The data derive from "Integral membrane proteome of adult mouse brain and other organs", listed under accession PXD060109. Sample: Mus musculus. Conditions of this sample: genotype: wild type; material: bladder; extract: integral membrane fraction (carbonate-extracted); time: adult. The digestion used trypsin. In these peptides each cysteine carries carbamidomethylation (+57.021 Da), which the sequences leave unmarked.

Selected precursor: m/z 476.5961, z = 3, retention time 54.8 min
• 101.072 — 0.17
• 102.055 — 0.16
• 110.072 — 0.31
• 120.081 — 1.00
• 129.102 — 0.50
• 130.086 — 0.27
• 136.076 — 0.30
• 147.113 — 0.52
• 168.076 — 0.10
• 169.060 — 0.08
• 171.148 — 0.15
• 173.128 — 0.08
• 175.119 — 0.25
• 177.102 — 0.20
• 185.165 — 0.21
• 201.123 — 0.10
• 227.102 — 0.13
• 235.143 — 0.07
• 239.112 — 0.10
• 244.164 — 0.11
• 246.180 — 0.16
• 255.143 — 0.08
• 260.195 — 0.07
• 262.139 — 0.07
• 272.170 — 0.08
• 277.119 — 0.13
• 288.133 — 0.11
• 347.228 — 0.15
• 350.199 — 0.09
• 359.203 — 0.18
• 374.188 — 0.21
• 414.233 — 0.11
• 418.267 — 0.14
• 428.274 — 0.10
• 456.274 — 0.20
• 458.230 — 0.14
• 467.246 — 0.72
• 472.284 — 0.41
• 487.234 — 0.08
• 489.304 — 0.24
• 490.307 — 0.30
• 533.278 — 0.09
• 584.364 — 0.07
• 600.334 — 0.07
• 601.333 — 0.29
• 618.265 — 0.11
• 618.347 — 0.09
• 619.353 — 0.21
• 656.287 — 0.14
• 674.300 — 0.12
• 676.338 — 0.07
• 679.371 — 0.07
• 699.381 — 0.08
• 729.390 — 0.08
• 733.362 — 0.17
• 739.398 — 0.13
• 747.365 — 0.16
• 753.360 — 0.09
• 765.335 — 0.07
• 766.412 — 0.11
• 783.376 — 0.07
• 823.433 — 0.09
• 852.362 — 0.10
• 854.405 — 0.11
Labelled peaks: Imm-Q at 101.072 | Imm-E at 102.055 | y1 at 175.119 | y2-NH3 at 255.143 | y2 at 272.170 | b5++ at 350.199 | y3 at 359.203 | b6++ at 414.233 | a3 at 428.274 | b3 at 456.274 | y4 at 472.284 | b4 at 584.364 | y5 at 601.333 | b5 at 699.381 | y6 at 729.390
Sequence: RWLKDQELSPR
Confidence in the match: secure
PTMs: none
Formula: C63H102N20O18
Mass error: -1.1 ppm
Intensity explained: 21%
Bond coverage: 8 of 10
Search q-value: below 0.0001
From protein: NADH dehydrogenase [ubiquinone] 1 beta subcomplex subunit 6 (Ndufb6, Q3UIU2)
Location: 21-31
Neutral mass: 1426.766 Da
Residues the ladder does not order: R1-L3